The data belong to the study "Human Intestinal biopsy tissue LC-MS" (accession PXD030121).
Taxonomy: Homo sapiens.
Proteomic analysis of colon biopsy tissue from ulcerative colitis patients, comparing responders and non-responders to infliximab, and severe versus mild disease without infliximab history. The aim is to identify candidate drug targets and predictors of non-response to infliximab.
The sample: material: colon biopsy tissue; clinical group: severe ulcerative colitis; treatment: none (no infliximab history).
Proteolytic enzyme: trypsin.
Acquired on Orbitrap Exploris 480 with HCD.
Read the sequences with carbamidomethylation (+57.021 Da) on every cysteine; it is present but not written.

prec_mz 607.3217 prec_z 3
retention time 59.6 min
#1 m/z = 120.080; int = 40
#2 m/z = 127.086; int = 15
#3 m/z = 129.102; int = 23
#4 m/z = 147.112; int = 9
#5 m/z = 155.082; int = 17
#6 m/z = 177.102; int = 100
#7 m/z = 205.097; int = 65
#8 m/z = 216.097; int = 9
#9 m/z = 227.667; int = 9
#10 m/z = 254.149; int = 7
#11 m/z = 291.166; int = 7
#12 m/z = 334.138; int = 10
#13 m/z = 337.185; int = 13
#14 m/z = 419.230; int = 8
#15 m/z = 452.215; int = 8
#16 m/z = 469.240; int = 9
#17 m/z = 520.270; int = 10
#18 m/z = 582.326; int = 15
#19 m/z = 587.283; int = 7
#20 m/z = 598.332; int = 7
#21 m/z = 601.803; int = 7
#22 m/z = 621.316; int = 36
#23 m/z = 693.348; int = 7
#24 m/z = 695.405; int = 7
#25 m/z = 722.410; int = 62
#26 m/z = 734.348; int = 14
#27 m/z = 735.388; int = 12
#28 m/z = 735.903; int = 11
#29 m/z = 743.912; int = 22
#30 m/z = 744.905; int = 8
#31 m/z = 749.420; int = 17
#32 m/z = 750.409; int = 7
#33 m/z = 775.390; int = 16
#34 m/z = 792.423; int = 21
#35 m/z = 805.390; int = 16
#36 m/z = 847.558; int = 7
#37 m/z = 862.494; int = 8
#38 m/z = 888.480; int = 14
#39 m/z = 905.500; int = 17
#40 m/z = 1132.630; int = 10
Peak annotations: {"y1": 147.11, "y3": 291.17, "y4": 419.23, "y5": 520.27, "y6": 621.32, "y7": 792.42, "y8": 905.50, "y10": 1132.63, "y14^2": 743.91, "b2": 205.10, "b3": 334.14, "b6": 587.28, "y1-H2O": 129.10, "y7-NH3": 775.39, "y8-NH3": 888.48, "y14-NH3^2": 735.39, "a2": 177.10, "internal-PG-CO": 127.09, "internal-PG": 155.08, "internal-TN": 216.10, "internal-PGV": 254.15, "internal-PGVTN": 469.24, "internal-PGVTNI": 582.33, "immonium F": 120.08}
Best hit: GFEPGVTNILK(carb)TTQGSK
Match confidence: 0.90
Close rivals: nothing close
Modifications: carbamylation on K11
Formula: C79H130N22O27
Precursor mass error: -2.4 ppm
Matched intensity: 71%
Bond coverage: 11 of 16
From protein: Periostin (POSTN, Q15063)
Protein positions: 576-592
Taxon: Homo sapiens
Measured neutral mass: 1818.943 Da